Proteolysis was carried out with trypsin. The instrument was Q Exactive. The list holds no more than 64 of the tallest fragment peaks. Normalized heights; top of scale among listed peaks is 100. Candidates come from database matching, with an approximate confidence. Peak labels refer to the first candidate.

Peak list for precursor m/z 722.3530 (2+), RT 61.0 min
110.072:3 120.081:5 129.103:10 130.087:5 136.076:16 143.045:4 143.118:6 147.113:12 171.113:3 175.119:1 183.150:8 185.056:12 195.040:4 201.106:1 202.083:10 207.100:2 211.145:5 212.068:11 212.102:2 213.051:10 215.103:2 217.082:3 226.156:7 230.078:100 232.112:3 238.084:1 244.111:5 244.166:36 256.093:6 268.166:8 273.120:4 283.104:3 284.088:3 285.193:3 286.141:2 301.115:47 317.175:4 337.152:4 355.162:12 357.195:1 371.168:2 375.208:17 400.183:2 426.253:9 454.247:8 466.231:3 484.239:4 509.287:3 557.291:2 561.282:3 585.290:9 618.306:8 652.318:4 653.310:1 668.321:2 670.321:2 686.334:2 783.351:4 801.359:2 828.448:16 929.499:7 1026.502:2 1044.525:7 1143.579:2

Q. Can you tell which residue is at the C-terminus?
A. The residue is lysine (K).

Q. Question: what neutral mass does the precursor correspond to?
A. 1442.691 Da [(m/z − 1.00728) × 2].

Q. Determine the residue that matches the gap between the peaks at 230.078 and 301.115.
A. The residue matching the gap of 71.037 is alanine (A), residue mass 71.037.

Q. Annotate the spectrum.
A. 147.113: y1, 244.166: y2, 375.208: y3, 561.282: y4, 618.306: y5, 828.448: y7, 929.499: y8, 1044.525: y9, 1143.579: y10, 230.078: b2, 301.115: b3, 400.183: b4, 129.103: y1-H2O, 130.087: y1-NH3, 226.156: y2-H2O, 357.195: y3-H2O, 1026.502: y9-H2O, 212.068: b2-H2O, 213.051: b2-NH3, 283.104: b3-H2O, 284.088: b3-NH3, 202.083: a2, 273.120: a3, 143.118: int(AV-CO), 171.113: int(AV), 183.150: int(PI-CO), 211.145: int(PI), 215.103: int(VD), 217.082: int(DT), 244.111: int(GW), 268.166: int(PIG), 286.141: int(AVD), 454.247: int(PIGW), 585.290: int(PIGWM)

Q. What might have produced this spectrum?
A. {"DNAVDTPIGWMPK": 0.99}

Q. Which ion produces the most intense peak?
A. The annotation at m/z 230.078 is b2, which stands for the first 2 residues (DN), charge 1+.

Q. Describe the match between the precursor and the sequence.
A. The theoretical value, m/z 722.3505, yields a relative error of +3.5 ppm.